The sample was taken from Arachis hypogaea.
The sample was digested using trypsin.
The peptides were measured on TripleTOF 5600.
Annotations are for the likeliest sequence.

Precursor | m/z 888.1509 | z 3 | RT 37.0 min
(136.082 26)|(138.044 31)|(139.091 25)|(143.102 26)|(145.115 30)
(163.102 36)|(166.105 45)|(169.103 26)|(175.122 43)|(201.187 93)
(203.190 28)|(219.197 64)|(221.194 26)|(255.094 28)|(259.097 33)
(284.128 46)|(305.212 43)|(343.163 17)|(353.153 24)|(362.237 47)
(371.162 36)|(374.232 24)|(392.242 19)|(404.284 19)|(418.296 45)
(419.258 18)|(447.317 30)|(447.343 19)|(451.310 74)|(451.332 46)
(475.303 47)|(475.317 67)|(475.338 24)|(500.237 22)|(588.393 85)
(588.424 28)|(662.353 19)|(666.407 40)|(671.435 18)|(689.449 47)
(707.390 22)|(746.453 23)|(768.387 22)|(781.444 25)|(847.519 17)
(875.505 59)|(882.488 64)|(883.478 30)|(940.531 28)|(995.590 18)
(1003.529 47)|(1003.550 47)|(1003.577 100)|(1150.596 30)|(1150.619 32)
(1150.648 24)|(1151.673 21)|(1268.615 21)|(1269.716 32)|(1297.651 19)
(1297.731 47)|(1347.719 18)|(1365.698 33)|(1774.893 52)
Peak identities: 451.31: y1 +K(+304.21), 666.41: y3 +SQ, 781.44: y4 +D, 882.49: y5 +T, 1365.70: y10, 362.24: b1 +(+304.21)-G, 475.32: b2 +L, 588.39: b3 +I, 689.45: b4 +T, 875.51: b6 +GE, 1003.58: b7 +Q, 1150.65: b8 +F, 1297.73: b9 +F, 1347.72: y10-H2O, 671.44: b4-H2O, 447.32: a2, 847.52: a6, 1269.72: a9, 305.21: tag ion
Possible identities:
1. (+304.21)-GLITGEQFFPADSLTDSQK(+304.21) (99%)
PTMs: an iTRAQ 8-plex tag on the N-terminus and an iTRAQ 8-plex tag on K19 | Elemental formula: C105[13C]14H188N28[15N]2O38 | Calculated mass: 2661.4111 Da | Backbone bonds with an ion: 12 of 18 | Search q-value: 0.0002 | Precursor neutral mass: 2661.431 Da | Order taken from the database: G5-E6, P10-L14, S17-Q18